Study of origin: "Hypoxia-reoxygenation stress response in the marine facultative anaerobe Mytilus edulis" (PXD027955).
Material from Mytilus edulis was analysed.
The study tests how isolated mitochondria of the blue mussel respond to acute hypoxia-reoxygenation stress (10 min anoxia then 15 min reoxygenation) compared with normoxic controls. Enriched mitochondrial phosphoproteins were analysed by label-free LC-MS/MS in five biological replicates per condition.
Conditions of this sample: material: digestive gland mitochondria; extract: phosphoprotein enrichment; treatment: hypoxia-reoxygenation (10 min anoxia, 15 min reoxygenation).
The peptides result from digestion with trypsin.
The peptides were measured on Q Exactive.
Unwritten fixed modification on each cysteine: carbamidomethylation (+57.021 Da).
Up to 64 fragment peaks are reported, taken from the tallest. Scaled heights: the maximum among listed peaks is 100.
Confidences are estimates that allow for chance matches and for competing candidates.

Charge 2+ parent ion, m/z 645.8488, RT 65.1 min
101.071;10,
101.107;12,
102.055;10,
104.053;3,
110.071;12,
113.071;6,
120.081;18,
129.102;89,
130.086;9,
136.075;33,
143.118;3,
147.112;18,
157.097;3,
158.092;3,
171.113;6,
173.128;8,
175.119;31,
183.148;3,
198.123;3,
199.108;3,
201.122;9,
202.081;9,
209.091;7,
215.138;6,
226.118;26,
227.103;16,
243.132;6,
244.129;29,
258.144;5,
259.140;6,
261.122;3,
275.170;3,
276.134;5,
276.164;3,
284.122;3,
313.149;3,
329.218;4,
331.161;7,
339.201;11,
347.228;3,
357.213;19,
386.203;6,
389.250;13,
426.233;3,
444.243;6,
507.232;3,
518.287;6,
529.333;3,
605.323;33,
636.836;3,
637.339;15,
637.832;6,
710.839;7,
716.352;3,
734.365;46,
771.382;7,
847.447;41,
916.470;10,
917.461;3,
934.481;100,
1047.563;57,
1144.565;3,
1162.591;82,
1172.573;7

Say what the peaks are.
y1 175.119; y2 276.164; y3 389.250; y4 518.287; y5 605.323; y6 734.365; y7 847.447; y8 934.481; y9 1047.563; y10 1162.591; b2 244.129; b3 357.213; b4 444.243; y1-NH3 158.092; y2-NH3 259.140; y6-H2O 716.352; y8-H2O 916.470; y8-NH3 917.461; b2-H2O 226.118; b2-NH3 227.103; b3-H2O 339.201; b4-H2O 426.233; a1 101.107; a3 329.218; parent-H2O^2 636.836; parent-NH3^2 637.339; int IS-CO 173.128; int IS 201.122; int LT 215.138; int LE 243.132; immonium E 102.055

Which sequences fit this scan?
KDISLESELTR (secure)

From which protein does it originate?
Receptor protein-tyrosine kinase (MEDL_34461, A0A8S3SJU0), residues 953 to 963; it is shared, with other genes numbering 4.

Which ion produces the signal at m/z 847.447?
Ion: y7. m/z: 847.447. Corresponds to the last 7 residues (LESELTR), charge 1+.

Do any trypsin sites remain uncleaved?
Cleavage did not occur after K1; the total is 1.